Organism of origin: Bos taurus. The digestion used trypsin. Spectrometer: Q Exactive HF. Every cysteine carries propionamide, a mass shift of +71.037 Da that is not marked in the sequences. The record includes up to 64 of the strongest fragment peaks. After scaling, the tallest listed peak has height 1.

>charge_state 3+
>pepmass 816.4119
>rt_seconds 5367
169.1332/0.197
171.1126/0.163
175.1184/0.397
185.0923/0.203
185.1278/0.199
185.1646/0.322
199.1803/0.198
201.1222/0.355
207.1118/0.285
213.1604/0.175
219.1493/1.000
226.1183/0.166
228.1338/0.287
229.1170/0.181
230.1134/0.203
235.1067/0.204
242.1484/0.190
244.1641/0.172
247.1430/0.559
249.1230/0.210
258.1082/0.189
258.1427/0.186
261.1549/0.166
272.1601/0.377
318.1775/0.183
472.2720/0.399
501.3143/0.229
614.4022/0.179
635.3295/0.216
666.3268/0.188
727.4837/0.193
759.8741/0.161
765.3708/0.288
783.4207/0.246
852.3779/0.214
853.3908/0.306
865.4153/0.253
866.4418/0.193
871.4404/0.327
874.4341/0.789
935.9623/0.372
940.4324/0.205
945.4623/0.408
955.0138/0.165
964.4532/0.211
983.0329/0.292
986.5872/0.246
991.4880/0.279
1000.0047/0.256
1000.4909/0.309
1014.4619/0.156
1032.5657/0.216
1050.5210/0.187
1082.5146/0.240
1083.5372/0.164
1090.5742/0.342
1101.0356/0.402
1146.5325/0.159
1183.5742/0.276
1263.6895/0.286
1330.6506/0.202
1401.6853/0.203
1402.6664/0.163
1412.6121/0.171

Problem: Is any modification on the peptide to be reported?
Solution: No reportable modification.

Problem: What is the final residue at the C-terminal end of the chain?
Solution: Residue: lysine (K).

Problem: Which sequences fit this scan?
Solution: VFTTQELVQAFTHAPAMLEADK
How sure: almost certain, 99%
Runners-up: none close

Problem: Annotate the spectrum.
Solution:
* 219.1493 = a2
* 247.1430 = b2
* 765.3708 = y14++
* 871.4404 = b16++
* 874.4341 = y8
* 935.9623 = y17++
* 945.4623 = y9
* 991.4880 = y18-NH3++
* 1000.0047 = y18++
* 1050.5210 = y19++
* 1082.5146 = y10
* 1101.0356 = y20++
* 1183.5742 = y11
* 1330.6506 = y12
* 1401.6853 = y13

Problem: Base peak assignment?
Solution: The signal at m/z 219.1493 corresponds to a2, namely the first 2 residues (VF), charge 1+, minus CO.

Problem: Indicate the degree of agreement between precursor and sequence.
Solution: The error is -2.6 ppm relative to the theoretical m/z of 816.4140.

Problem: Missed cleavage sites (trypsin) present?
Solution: Zero.

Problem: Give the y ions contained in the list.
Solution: y8, y9, y10, y11, y12, y13, y14, y17, y18, y19 and y20.